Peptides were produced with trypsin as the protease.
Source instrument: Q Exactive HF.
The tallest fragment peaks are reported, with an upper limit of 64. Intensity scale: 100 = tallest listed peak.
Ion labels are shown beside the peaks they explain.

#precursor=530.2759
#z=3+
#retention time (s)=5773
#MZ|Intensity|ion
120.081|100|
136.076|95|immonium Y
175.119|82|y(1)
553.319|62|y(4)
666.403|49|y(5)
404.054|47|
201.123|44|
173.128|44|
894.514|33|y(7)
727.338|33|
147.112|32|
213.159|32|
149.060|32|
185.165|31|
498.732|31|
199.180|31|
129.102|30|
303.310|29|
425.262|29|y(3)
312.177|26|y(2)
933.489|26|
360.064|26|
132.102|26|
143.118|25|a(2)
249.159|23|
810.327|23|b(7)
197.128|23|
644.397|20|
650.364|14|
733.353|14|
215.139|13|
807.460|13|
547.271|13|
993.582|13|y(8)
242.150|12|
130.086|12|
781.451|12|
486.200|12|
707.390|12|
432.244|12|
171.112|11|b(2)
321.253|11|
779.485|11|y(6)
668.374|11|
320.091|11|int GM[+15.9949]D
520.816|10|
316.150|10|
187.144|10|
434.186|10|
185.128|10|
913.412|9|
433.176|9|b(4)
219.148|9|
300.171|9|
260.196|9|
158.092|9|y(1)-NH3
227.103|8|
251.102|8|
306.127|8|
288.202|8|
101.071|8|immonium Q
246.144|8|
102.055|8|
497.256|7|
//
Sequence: LGM[+15.9949]DYVDILQIHR, probability 99%
Elemental formula: C70H113N19O21S
Theoretical neutral mass: 1587.8079 Da
Precursor mass error: -1.3 ppm
Matched intensity: 34%
Bond coverage: 10 of 12
Precursor neutral mass: 1587.806 Da